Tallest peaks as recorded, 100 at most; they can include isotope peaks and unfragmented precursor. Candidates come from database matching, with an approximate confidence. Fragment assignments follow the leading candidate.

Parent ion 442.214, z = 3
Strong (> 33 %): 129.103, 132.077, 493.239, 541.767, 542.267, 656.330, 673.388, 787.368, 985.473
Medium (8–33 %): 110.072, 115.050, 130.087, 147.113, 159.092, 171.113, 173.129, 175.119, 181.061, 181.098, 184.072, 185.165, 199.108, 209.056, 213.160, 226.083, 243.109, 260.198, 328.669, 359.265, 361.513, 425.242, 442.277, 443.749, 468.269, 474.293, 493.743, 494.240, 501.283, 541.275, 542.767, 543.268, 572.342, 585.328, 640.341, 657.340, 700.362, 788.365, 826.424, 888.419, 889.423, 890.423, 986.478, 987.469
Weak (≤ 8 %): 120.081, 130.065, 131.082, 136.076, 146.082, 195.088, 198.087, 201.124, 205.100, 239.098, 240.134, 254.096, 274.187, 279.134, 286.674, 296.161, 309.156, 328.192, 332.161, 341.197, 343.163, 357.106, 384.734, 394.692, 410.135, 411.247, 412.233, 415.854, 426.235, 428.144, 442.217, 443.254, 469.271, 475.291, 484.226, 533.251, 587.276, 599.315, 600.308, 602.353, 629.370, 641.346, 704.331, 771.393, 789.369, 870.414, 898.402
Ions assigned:
110.072,H immonium
175.119,y1+
226.083,b2-NH3+
243.109,b2+
274.187,y2+
296.161,PPT internal
328.669,y6++
361.513,y10+++
411.247,y3+
442.217,parent+++
468.269,y4+
469.271,y4+ isotope
484.226,PPTMG internal
493.239,y9++
493.743,y9++ isotope
533.251,y10-NH3++
541.767,y10++
542.267,y10++ isotope
542.767,y10++ 2nd isotope
543.268,y10++ 3rd isotope
656.330,y6+
787.368,y7+
788.365,y7+ isotope
789.369,y7+ 2nd isotope
870.414,y8-H2O+
888.419,y8+
889.423,y8+ isotope
890.423,y8+ 2nd isotope
985.473,y9+
986.478,y9+ isotope
Putative peptide: NQPPTMGMGHVR 99%
PTMs: none
Molecular formula: C54H89N19O16S2
Measured neutral mass: 1323.620 Da
Residues whose order the peaks leave open: N1-Q2, G7-M8

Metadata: The biological material was derived from Homo sapiens. Cleaved with trypsin. Fragmentation was carried out by HCD.